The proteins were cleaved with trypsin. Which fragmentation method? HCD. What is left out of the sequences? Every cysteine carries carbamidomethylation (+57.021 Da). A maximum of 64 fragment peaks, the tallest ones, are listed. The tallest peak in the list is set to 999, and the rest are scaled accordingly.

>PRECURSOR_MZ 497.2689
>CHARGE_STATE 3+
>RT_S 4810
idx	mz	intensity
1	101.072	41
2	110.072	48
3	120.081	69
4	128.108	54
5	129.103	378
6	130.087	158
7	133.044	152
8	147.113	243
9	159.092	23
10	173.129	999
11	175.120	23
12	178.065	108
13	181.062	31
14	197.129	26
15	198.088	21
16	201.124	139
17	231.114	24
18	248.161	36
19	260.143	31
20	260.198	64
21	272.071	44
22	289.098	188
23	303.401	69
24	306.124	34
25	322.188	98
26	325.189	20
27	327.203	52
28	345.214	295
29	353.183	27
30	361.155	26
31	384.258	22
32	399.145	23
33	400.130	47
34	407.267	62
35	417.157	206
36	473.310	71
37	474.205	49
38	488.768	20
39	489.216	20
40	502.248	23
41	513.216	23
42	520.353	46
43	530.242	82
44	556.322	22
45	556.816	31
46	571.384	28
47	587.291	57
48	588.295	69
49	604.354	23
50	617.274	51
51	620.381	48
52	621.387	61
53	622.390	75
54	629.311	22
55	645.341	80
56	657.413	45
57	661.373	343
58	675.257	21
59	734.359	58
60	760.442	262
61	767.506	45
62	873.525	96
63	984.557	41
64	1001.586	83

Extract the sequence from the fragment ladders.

The 3+ precursor at m/z 497.2689 corresponds to a neutral mass of 1488.785 Da.

y-ion series, C-terminus onward, starting at 19.018 (water plus a proton):
y1 147.113: +128.095 = K
y2 248.161: +101.048 = T
y3 345.214: +97.053 = P
y4 473.310: +128.096 = K
y5 604.354: +131.044 = M
y6 661.373: +57.019 = G
y7 760.442: +99.069 = V
y8 873.525: +113.083 = L/I
y9 1001.586: +128.061 = Q
How far from the last y ion to MH+? 488.21 = a gap of unknown composition

Reading from the N-terminal end, the b series starts at a proton (1.007):
b2 201.124: +200.117 = maybe L/I + S, or T + V; order not shown
b3 361.155: +160.031 = C(+57.02)
b4 489.216: +128.061 = Q
b5 617.274: +128.058 = Q

That gives {200.117}CQQLVGMKPTK; these steps do not settle the rest. Any L could be I.

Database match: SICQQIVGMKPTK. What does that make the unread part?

200.117 = SI (calculated 200.116)
Calculated mass 1488.779 Da; observed 1488.785 Da.

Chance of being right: 99%
What each peak is:
| m/z | ion |
|---|---|
| 101.072 | immonium Q |
| 129.103 | y1-H2O |
| 130.087 | y1-NH3 |
| 133.044 | immonium C(cam) |
| 147.113 | y1 |
| 173.129 | a2 |
| 201.124 | b2 |
| 248.161 | y2 |
| 260.143 | internal MK |
| 289.098 | internal CQ |
| 322.188 | y6-H2O^2 |
| 327.203 | y3-H2O |
| 345.214 | y3 |
| 361.155 | b3 |
| 417.157 | internal CQQ |
| 473.310 | y4 |
| 489.216 | b4 |
| 530.242 | internal ICQQ |
| 556.322 | y10-H2O^2 |
| 556.816 | y10-NH3^2 |
| 604.354 | y5 |
| 617.274 | b5 |
| 645.341 | y11^2 |
| 661.373 | y6 |
| 760.442 | y7 |
| 873.525 | y8 |
| 984.557 | y9-NH3 |
| 1001.586 | y9 |